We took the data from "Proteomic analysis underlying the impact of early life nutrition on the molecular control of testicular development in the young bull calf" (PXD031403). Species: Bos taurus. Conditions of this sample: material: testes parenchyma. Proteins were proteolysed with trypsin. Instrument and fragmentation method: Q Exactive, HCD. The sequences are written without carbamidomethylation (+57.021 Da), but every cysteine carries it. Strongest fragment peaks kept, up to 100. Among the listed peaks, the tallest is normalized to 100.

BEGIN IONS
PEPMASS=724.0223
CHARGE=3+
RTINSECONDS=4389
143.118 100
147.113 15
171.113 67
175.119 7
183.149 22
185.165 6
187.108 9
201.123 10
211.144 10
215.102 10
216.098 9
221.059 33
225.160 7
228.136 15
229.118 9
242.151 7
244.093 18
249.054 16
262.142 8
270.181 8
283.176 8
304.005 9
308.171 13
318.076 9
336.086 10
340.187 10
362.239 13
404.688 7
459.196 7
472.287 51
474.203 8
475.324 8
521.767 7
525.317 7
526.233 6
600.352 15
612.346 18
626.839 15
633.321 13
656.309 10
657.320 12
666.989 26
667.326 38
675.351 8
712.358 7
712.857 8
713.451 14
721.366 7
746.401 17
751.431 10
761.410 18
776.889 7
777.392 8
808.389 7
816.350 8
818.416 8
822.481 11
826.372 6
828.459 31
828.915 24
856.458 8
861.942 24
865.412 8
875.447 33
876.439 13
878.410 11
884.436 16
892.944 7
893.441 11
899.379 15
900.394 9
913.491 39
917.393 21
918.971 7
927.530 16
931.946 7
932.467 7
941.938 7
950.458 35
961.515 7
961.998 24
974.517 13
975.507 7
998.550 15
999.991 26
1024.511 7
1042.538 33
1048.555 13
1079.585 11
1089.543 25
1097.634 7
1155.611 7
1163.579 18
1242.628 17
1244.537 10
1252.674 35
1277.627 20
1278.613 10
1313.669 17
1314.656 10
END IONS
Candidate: SCSLSSAQHDVAVDLQPLSR
Match probability: 0.90
Chemical formula: C89H148N28O33S; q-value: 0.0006; Protein: Cation-independent mannose-6-phosphate receptor (IGF2R, P08169); Protein positions: 333-352; Protein's organism: Bos taurus; Observed mass: 2169.045 Da; Residues the ladder does not order: S1-C2, S3-L4, S6-Q8, H9-D10, D14-L15, P17-S19
Identified fragments:
472.287: y4
828.459: y7
961.998: y18^2
861.942: y16^2
927.530: y8
998.550: y9
600.352: y5
228.136: y4-NH3^2
818.416: y15^2
675.351: y12^2
175.119: y1
1097.634: y10
Probably mixed in: VAHSFNCTPIEGMLSHQLK (3+), giving y1 147.113, b2 171.113, b3 308.171, y4 525.317, y5 612.346, b7 816.350, y8 913.491, b8 917.393, y9 1042.538, y10 1155.611, y11 1252.674